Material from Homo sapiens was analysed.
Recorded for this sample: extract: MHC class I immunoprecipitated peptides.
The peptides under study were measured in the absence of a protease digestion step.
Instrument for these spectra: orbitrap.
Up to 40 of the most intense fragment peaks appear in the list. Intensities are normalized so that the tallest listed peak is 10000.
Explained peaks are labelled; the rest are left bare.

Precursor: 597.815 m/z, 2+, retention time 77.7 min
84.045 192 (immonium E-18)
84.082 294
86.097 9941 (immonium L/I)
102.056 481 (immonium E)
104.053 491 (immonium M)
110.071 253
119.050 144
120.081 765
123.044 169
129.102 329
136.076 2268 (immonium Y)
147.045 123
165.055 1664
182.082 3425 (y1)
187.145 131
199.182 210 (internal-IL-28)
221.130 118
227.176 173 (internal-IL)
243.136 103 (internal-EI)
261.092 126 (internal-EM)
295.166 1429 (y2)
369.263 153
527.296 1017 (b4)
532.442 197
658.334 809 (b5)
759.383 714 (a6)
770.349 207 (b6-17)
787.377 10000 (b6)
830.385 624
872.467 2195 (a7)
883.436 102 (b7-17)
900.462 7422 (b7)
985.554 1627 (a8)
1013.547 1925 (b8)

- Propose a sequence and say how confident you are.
  RLQEMEILY (firm)

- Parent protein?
  Kinesin-like protein KIF1B (KIF1B, O60333), residues 681 to 689.

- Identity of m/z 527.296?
  That peak, m/z 527.296, is b4: the first 4 residues (RLQE), charge 1+.

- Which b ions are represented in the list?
  b4, b5, b6, b7 and b8.